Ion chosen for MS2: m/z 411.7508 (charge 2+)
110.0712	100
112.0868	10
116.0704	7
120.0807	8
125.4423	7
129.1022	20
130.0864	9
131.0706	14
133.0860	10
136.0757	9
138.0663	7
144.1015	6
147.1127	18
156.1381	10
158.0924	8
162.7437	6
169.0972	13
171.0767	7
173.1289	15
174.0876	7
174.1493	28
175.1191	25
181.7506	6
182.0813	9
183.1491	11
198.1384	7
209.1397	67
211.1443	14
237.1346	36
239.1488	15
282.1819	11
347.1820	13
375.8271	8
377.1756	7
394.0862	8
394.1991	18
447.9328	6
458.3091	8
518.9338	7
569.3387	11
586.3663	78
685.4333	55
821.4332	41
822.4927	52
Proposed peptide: HVQLLGR
Confidence: 40%
Close rivals: HVQGILR (35%)
Measured neutral mass: 821.487 Da
Peak annotations for the first candidate: 110.07 H immonium | 112.09 R-NH3 immonium | 158.09 y1-NH3 | 175.12 y1 | 209.14 a2 | 237.13 b2 | 347.18 b3-H2O | 458.31 y4 | 569.34 y5-NH3 | 586.37 y5 | 685.43 y6 | 822.49 prec

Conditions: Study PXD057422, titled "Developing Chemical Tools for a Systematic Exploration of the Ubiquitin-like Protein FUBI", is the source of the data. Species: Homo sapiens. Sample conditions: strain: HEK293T; material: cell lysate pulldown; extract: neutravidin affinity pulldown. The sample was digested using trypsin. Measured on Orbitrap Exploris 480. These are deconvoluted peaks, so an ion of higher charge, the precursor included, can appear at its 1+ m/z.